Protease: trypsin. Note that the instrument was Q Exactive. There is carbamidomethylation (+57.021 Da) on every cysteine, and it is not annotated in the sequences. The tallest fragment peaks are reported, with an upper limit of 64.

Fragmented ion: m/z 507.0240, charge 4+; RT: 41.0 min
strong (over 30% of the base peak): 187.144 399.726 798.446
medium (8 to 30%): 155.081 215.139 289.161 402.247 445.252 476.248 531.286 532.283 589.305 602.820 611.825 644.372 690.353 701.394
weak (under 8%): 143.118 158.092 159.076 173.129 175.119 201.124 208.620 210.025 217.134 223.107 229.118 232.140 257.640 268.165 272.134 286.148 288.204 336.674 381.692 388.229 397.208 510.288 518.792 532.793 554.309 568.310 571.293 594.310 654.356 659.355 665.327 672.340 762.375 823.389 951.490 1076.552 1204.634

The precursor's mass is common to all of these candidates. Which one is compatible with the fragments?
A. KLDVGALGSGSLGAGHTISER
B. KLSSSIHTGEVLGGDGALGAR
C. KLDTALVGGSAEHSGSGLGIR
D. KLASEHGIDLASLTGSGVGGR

KLASEHGIDLASLTGSGVGGR, listed as D. Matched b and y ions by option: 1 for A, 2 for B, 2 for C and 13 for D.

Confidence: 0.99
Peak annotations: y1-NH3+ (158.09), y1+ (175.12), y2+ (232.14), y6-H2O++ (257.64), y3-NH3+ (272.13), y7-H2O++ (286.15), y3+ (289.16), y8-H2O++ (336.67), y4+ (388.23), y5+ (445.25), b9++ (476.25), y6+ (532.28), b10++ (532.79), b11++ (568.31), y7-H2O+ (571.29), y7+ (589.31), b12-H2O++ (602.82), b12++ (611.83), b13-H2O++ (659.36), y8-H2O+ (672.34), y8+ (690.35), b9+ (951.49), b12-H2O+ (1204.63)
Likely also present: TLPGLELGGR, charge 2, m/z 506.79; its peaks: b2+ (215.14), y4+ (402.25), y5+ (531.29), y6+ (644.37), y7+ (701.39), y8+ (798.45)